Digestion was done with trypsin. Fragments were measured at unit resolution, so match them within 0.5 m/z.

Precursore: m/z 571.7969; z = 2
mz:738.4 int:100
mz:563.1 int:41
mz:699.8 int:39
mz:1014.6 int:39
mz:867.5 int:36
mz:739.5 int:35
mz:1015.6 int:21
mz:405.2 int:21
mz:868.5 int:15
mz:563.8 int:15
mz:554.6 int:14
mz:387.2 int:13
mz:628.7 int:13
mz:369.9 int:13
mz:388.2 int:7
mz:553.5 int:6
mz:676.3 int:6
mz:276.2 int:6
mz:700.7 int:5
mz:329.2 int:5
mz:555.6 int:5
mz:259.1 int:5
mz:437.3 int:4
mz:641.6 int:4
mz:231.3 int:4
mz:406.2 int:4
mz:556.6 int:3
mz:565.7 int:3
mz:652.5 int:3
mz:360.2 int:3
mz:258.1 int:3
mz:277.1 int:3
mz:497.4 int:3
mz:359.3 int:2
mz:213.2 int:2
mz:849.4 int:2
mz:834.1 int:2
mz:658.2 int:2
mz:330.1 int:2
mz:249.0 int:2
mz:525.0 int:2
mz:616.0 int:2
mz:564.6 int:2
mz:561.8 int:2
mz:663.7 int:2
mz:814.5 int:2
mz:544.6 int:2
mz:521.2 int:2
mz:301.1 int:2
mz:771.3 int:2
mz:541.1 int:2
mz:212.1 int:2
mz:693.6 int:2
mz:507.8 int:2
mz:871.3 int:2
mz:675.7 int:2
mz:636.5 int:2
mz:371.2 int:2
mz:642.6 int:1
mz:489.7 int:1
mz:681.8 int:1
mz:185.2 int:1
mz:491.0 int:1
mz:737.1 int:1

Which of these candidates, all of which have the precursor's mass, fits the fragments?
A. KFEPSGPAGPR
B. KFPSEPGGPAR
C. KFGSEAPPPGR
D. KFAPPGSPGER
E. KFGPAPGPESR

Candidate A: KFEPSGPAGPR. Matching the b and y ions to the spectrum gives 14 for A, 5 for B, 8 for C, 6 for D and 6 for E.

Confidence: confident, 99%
Peaks accounted for:
m/z 259.1: b2-NH3
m/z 276.2: b2
m/z 329.2: y3
m/z 369.9: y8^2
m/z 387.2: b3-H2O
m/z 405.2: b3
m/z 406.2: b3 M+1
m/z 497.4: y5
m/z 563.1: prec-H2O^2
m/z 738.4: y8
m/z 739.5: y8 M+1
m/z 814.5: b8
m/z 849.4: y9-H2O
m/z 867.5: y9
m/z 868.5: y9 M+1
m/z 1014.6: y10
m/z 1015.6: y10 M+1